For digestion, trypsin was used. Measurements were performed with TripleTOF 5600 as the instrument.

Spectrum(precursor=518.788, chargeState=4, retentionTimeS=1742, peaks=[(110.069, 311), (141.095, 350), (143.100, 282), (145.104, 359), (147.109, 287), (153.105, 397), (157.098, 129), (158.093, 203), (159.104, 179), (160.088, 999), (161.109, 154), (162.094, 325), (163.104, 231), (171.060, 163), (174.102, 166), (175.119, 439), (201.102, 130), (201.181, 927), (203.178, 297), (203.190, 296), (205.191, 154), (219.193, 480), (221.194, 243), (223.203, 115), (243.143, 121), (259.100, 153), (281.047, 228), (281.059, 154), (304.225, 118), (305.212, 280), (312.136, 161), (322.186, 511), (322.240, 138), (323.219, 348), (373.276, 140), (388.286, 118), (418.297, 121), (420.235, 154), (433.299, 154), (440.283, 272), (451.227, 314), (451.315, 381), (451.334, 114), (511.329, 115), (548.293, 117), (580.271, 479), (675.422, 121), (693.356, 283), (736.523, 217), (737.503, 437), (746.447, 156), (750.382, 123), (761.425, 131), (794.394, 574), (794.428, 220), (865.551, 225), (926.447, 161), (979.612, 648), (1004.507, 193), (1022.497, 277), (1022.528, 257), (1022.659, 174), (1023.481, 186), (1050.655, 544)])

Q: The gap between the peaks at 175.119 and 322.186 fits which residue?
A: The gap is 147.067, which matches phenylalanine (F), residue mass 147.068.

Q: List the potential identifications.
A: [iTRAQ8plex]-K[iTRAQ8plex]QNAPMTLEEFR
How sure: 0.99

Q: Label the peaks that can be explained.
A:
y_1	175.119
y_2	322.186
y_3	451.227
y_4	580.271
y_5	693.356
y_6	794.394
y_8	1022.497
b_1	737.503
b_3	979.612
b_4	1050.655
y_1-NH3	158.093
a_4	1022.659
intact tag	305.212

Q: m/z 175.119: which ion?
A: Ion y_1 is the peak at m/z 175.119: the last residue (R), charge 1+.

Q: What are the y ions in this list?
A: y1, y2, y3, y4, y5, y6 and y8.